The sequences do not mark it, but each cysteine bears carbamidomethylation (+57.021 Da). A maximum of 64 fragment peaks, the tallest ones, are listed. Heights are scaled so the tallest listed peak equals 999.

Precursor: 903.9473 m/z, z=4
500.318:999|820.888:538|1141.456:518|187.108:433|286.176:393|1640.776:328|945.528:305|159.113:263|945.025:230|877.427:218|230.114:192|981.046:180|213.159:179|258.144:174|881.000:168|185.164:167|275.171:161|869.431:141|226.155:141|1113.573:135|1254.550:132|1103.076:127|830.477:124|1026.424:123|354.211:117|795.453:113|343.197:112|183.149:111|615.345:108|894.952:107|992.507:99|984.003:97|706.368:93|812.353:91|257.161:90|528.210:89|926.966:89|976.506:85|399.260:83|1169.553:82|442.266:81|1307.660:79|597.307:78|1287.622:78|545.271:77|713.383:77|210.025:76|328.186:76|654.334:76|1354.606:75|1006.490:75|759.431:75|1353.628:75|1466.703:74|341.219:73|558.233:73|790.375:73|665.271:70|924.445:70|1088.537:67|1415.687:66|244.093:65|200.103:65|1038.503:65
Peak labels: 500.318 [y4], 820.888 [y13 2+], 187.108 [b2], 286.176 [b3], 1640.776 [y13], 159.113 [a2], 877.427 [y14 2+], 230.114 [int. TQ], 213.159 [int. VL], 258.144 [y2-NH3], 185.164 [int. VL-CO], 275.171 [y2], 226.155 [int. PK], 1113.573 [y9], 354.211 [int. PKQ], 343.197 [int. TQL], 615.345 [y5], 257.161 [y2-H2O], 528.210 [int. PEWD], 926.966 [y15 2+], 976.506 [y8], 399.260 [b4], 442.266 [int. TQLV], 1287.622 [b12], 713.383 [b7], 328.186 [int. VLD], 341.219 [int. QLV], 665.271 [int. PEWDH], 924.445 [b9-NH3], 1088.537 [b10], 244.093 [int. DQ], 200.103 [int. QA]
Peptide candidates: {"SVVLDQANNFQAMTQLVIPEWDHFVDDPKQK": 0.90}
Modifications: none; Chemical formula: C162H246N42O50S; Matched intensity: 60%; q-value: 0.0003; From protein: Complement C3 (LOC106605128, A0ABM3ETF7); Residues: 76-106; Species: Salmo salar

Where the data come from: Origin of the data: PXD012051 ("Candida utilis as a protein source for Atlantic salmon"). Origin (species): Salmo salar. Sample conditions: material: blood plasma. For digestion, trypsin was used. Instrument = Q Exactive.